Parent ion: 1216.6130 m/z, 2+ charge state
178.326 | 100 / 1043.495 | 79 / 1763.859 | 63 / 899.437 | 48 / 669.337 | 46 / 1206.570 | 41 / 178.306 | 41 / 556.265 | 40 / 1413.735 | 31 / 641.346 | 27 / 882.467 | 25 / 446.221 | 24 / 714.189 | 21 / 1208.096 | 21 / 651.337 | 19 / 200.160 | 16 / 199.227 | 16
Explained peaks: 446.22 is y(4), 1043.50 is y(9), 1206.57 is y(10), 1763.86 is y(15), 556.27 is b(5), 669.34 is b(6), 651.34 is b(6)-H2O, 641.35 is a(6), 1208.10 is p-NH3++
Proposed peptide: IPTDELPLYALYPENEKPDSK
Conf.: 90%
Mods: none | Chemical formula: C111H170N24O37 | Monoisotopic mass: 2431.2159 Da | Error: -1.8 ppm | Cleavages seen: 5 of 20 | Measured neutral mass: 2431.211 Da | Order not shown by the fragments: I1-E5, P7-L11, P13-K17, P18-K21

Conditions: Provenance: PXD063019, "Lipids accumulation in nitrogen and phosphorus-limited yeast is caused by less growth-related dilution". Species in the dataset: Yarrowia lipolytica and Rhodotorula toruloides. Sample details: strain: IFO0880; material: cells; method: label-free data-dependent acquisition, Orbitrap Fusion Lumos. The digesting enzyme was trypsin. How were the ions fragmented? By HCD.